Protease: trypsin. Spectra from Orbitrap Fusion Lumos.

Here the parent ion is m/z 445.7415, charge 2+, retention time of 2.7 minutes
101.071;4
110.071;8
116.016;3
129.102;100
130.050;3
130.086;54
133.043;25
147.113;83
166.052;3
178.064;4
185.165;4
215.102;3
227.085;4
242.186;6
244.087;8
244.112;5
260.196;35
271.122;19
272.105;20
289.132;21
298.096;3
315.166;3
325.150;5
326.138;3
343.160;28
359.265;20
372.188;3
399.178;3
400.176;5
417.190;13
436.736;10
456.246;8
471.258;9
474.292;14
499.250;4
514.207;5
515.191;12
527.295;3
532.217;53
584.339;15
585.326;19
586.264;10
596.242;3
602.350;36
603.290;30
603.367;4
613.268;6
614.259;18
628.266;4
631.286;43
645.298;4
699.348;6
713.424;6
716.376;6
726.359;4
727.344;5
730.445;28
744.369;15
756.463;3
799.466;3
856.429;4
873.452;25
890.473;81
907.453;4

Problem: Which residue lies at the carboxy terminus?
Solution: Lysine [K].

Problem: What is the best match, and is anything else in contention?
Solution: C[Carbamidomethyl]KQDVLK
Assignment confidence: confident

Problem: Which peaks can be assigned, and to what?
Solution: 101.07: Imm-Q | 129.10: y1-H2O | 130.09: y1-NH3 | 133.04: a1 | 147.11: y1 | 215.10: int DV | 242.19: y2-H2O | 260.20: y2 | 271.12: b2-H2O | 272.11: b2-NH3 | 289.13: b2 | 343.16: int QDV | 359.27: y3 | 372.19: int KQD | 399.18: b3-H2O | 417.19: b3 | 436.74: precursor-H2O 2+ | 456.25: int QDVL | 471.26: int KQDV | 474.29: y4 | 514.21: b4-H2O | 515.19: b4-NH3 | 532.22: b4 | 584.34: y5-H2O | 585.33: y5-NH3 | 602.35: y5 | 603.29: a5 | 614.26: b5-NH3 | 631.29: b5 | 713.42: y6-NH3 | 716.38: a6 | 726.36: b6-H2O | 727.34: b6-NH3 | 730.45: y6 | 744.37: b6 | 890.47: precursor